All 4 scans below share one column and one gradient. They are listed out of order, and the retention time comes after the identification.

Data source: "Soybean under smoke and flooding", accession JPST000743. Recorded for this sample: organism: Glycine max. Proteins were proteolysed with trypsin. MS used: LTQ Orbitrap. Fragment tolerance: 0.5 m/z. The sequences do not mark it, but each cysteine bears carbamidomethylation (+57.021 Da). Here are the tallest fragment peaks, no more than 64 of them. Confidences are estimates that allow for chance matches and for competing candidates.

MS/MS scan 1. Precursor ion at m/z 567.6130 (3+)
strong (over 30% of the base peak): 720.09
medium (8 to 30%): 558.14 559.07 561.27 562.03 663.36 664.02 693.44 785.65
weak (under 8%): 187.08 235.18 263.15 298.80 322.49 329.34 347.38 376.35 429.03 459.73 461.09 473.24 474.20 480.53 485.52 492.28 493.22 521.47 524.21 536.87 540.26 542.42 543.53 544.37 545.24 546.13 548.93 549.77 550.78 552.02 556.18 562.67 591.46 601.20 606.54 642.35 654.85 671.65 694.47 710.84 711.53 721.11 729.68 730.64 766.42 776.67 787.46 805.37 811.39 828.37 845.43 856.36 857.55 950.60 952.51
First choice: MMLNAGNIYPHNTPK
Estimated confidence: 99%
Fragment matches: 235.18 a2; 263.15 b2; 347.38 y6^2; 376.35 b3; 561.27 b5; 606.54 y11^2; 663.36 y12^2; 693.44 y6; 694.47 y6+i; 720.09 y13^2; 785.65 y14^2; 845.43 b8; 856.36 y7; 857.55 y7+i; 952.51 y8-NH3
RT (min): 32.8

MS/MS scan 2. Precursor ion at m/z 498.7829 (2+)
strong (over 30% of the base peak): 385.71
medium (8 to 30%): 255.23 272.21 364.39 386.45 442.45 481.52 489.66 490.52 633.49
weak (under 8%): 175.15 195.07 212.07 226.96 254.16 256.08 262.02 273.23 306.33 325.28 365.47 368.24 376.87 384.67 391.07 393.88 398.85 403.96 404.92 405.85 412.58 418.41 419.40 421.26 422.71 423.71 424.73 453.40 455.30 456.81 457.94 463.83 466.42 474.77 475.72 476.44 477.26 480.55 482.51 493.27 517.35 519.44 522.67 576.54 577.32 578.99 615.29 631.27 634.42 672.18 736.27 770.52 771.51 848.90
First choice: LLHGGTGVSR
Estimated confidence: 99%
Fragment matches: 175.15 y1; 364.39 b3; 365.47 b3+i; 385.71 y8^2; 418.41 y4; 442.45 y9^2; 489.66 precursor-H2O^2; 519.44 y5; 576.54 y6; 633.49 y7; 634.42 y7+i; 770.52 y8; 771.51 y8+i
RT (min): 12.1

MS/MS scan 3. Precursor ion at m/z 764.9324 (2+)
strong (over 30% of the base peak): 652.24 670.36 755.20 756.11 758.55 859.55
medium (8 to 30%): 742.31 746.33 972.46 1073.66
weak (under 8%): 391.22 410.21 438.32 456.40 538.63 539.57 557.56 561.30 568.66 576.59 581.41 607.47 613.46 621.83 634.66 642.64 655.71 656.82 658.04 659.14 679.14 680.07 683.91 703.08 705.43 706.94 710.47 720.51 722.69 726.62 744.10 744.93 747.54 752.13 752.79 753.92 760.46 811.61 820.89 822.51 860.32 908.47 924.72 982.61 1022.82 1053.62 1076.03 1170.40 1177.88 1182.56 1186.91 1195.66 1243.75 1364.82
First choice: ATLGLTLPANTESLK
Estimated confidence: 99%
Fragment matches: 438.32 b5-H2O; 456.40 b5; 670.36 b7; 756.11 precursor-H2O^2; 859.55 y8; 972.46 y9; 1053.62 b11; 1073.66 y10; 1182.56 b12; 1243.75 y12; 1364.82 b14-H2O
RT (min): 43.5

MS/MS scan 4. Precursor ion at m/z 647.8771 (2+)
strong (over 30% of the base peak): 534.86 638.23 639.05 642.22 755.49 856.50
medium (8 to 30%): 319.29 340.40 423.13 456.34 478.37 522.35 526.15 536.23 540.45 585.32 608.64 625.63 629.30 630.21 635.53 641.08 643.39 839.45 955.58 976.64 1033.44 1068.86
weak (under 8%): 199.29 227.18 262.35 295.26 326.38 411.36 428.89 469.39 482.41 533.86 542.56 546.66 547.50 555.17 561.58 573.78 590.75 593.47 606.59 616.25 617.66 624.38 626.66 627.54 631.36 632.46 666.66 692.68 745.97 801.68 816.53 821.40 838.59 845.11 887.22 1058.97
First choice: LLLVTLGEHGSR
Estimated confidence: 99%
Fragment matches: 199.29 a2; 227.18 b2; 262.35 y2; 319.29 y3; 340.40 b3; 411.36 a4; 428.89 y8^2; 456.34 y4; 478.37 y9^2; 522.35 b5-H2O; 534.86 y10^2; 540.45 b5; 585.32 y5; 624.38 y6-H2O; 635.53 b6-H2O; 639.05 precursor-H2O^2; 642.22 y6; 643.39 y6+i; 692.68 b7-H2O; 755.49 y7; 838.59 y8-H2O; 839.45 y8-NH3; 856.50 y8; 955.58 y9; 976.64 b9
RT (min): 39.0